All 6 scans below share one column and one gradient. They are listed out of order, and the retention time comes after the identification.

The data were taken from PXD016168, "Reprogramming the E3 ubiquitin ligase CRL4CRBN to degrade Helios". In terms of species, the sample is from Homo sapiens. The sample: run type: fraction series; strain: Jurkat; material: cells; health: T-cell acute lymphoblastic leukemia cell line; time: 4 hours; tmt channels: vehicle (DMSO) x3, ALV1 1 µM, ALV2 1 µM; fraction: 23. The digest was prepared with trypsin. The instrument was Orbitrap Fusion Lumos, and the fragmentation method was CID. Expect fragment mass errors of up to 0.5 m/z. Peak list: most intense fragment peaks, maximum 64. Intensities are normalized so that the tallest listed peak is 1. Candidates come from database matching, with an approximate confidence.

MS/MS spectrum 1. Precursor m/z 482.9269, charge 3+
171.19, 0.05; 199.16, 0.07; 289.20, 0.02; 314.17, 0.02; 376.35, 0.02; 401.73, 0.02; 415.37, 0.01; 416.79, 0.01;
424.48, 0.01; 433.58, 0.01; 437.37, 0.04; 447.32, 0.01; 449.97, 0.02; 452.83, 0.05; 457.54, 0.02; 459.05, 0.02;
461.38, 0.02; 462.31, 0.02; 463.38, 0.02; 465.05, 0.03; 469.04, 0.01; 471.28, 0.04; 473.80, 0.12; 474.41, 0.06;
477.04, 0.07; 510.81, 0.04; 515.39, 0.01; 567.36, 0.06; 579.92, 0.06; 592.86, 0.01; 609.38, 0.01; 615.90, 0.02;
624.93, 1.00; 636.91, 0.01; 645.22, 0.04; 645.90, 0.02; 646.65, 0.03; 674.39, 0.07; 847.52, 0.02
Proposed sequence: VVDLM[Oxidation]AHMASK[TMT6plex] (confidence 98%)
Peak identities: 171.19 [a2] | 199.16 [b2] | 437.37 [y6++] | 449.97 [y10+++] | 463.38 [y2] | 477.04 [prec-H2O+++] | 510.81 [y7++] | 567.36 [y8++] | 624.93 [y9++] | 645.22 [b6] | 674.39 [y10++]
Recorded at 36.3 min

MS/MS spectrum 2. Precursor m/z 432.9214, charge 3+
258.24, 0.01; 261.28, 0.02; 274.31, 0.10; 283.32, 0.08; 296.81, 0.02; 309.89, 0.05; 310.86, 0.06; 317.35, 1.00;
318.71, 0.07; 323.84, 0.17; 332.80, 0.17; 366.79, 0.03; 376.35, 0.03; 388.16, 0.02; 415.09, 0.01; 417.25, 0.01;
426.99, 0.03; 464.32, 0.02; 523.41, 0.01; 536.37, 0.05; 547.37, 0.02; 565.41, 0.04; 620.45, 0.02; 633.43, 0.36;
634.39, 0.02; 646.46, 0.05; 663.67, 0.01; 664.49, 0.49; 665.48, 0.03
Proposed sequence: [TMT6plex]-PHTVPC[Carbamidomethyl]K[TMT6plex] (confidence 99%)
Peak identities: 274.31 [b3-H2O++] | 283.32 [b3++] | 317.35 [y3++] | 323.84 [b4-H2O++] | 332.80 [b4++] | 366.79 [y4++] | 376.35 [y1] | 464.32 [b2] | 536.37 [y2] | 547.37 [b3-H2O] | 565.41 [b3] | 633.43 [y3] | 634.39 [y3 isotope] | 646.46 [b4-H2O] | 664.49 [b4] | 665.48 [b4 isotope]
Recorded at 21.9 min

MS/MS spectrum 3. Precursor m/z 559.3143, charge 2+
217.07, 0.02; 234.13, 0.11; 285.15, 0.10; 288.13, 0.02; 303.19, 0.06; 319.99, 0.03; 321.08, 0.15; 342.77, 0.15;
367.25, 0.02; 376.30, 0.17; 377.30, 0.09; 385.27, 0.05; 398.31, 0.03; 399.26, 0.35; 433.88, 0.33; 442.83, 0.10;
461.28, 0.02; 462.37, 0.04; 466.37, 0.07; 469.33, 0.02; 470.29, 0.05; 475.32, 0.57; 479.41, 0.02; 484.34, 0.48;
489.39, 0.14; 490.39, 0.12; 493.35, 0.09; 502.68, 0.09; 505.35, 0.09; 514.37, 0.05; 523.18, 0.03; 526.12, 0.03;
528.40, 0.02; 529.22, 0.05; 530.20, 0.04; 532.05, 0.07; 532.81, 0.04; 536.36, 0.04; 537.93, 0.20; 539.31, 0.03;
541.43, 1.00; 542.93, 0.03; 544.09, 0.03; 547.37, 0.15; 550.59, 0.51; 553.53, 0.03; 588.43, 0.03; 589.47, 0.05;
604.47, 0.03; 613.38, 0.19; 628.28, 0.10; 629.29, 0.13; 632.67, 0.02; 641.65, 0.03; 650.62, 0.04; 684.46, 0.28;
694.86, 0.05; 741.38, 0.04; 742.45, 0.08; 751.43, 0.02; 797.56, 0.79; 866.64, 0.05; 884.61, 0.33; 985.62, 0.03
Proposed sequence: [TMT6plex]-HFVALSTN (confidence 99%)
Peak identities: 217.07 [y2-NH3] | 234.13 [y2] | 303.19 [y3-H2O] | 321.08 [y3] | 342.77 [b4++] | 367.25 [b1] | 399.26 [b5++] | 442.83 [b6++] | 493.35 [b7++] | 505.35 [y5] | 514.37 [b2] | 550.59 [prec-H2O++] | 604.47 [y6] | 613.38 [b3] | 684.46 [b4] | 751.43 [y7] | 797.56 [b5] | 884.61 [b6] | 985.62 [b7]
Recorded at 51.3 min

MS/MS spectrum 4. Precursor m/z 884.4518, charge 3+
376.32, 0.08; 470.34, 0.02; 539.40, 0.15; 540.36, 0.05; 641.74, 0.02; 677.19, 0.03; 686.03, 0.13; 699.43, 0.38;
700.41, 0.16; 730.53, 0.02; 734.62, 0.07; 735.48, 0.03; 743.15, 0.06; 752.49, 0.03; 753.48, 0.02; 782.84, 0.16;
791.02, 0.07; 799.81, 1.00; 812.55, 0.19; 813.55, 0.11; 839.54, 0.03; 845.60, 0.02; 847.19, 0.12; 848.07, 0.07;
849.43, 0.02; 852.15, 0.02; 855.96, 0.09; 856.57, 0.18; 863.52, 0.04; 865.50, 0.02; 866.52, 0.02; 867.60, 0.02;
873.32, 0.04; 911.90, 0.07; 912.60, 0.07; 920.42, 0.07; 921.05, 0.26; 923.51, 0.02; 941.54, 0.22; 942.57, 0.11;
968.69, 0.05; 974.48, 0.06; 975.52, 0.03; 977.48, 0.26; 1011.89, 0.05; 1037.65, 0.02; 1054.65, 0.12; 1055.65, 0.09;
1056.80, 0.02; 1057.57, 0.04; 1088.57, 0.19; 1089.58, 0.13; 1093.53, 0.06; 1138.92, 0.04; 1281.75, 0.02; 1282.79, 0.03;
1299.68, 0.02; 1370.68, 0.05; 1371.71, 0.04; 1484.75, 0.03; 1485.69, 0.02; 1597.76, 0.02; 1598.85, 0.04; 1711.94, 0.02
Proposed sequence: [TMT6plex]-SLNADDENPNANLLEIC[Carbamidomethyl]YK[TMT6plex] (confidence 99%)
Peak identities: 376.32 [y1] | 539.40 [y2] | 540.36 [y2 isotope] | 686.03 [b11++] | 699.43 [y3] | 700.41 [y3 isotope] | 730.53 [b5] | 743.15 [b12++] | 782.84 [y11++] | 799.81 [b13++] | 812.55 [y4] | 813.55 [y4 isotope] | 839.54 [y12++] | 845.60 [b6] | 847.19 [b14-H2O++] | 855.96 [b14++] | 920.42 [b15++] | 941.54 [y5] | 942.57 [y5 isotope] | 974.48 [b7] | 975.52 [b7 isotope] | 977.48 [b16++] | 1054.65 [y6] | 1055.65 [y6 isotope] | 1088.57 [b8] | 1089.58 [b8 isotope] | 1281.75 [y8] | 1299.68 [b10] | 1370.68 [b11] | 1371.71 [b11 isotope] | 1484.75 [b12] | 1485.69 [b12 isotope] | 1597.76 [b13]
Recorded at 147.4 min

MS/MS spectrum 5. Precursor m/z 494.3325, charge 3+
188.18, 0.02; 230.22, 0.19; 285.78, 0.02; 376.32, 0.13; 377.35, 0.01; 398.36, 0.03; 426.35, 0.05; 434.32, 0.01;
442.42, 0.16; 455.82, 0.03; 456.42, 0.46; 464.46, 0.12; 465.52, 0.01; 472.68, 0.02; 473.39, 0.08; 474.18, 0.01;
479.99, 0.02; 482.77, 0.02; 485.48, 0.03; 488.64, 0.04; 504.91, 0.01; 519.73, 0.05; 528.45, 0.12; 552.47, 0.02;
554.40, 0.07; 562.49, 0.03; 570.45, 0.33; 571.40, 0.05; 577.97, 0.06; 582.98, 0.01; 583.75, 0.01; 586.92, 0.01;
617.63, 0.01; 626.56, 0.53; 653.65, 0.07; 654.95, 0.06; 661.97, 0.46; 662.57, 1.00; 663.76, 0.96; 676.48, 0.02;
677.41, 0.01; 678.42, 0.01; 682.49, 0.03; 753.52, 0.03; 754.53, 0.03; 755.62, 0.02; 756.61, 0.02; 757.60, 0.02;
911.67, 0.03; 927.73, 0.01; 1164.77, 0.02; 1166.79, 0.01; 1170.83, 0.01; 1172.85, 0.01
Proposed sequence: [TMT6plex]-PVQK[TMT6plex]PPK[TMT6plex] (confidence 99%)
Peak identities: 376.32 [y1] | 377.35 [y1 isotope] | 398.36 [a2] | 426.35 [b2] | 456.42 [b4++] | 464.46 [y4++] | 473.39 [y2] | 488.64 [prec-H2O+++] | 528.45 [y5++] | 554.40 [b3] | 570.45 [y3] | 571.40 [y3 isotope] | 577.97 [y6++] | 911.67 [b4] | 927.73 [y4]
Recorded at 34.1 min

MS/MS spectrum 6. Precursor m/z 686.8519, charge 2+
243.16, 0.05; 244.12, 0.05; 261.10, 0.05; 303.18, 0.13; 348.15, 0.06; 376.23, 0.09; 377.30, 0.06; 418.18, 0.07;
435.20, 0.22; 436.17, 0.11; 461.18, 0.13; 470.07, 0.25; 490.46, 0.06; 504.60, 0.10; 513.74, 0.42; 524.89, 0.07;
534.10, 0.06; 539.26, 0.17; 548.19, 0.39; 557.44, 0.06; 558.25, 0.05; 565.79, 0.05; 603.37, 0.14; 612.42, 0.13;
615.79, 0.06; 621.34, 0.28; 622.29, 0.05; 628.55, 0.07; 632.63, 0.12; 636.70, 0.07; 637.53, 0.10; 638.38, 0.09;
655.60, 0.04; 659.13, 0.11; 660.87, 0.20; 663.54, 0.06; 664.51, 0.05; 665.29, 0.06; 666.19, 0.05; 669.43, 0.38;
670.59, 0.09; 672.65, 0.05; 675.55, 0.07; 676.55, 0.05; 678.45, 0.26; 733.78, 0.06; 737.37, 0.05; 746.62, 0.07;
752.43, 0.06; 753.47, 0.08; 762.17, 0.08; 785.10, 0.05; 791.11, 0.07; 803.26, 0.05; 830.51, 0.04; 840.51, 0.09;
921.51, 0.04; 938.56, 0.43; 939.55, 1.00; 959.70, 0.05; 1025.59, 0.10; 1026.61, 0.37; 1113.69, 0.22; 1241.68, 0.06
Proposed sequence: [TMT6plex]-FLFDSVSSQN (confidence 99%)
Peak identities: 243.16 [y2-H2O] | 244.12 [y2-NH3] | 261.10 [y2] | 348.15 [y3] | 377.30 [b1] | 418.18 [y4-NH3] | 435.20 [y4] | 490.46 [b2] | 603.37 [y6-H2O] | 621.34 [y6] | 622.29 [y6 isotope] | 637.53 [b3] | 752.43 [b4] | 938.56 [b6] | 1025.59 [b7]
Recorded at 153.1 min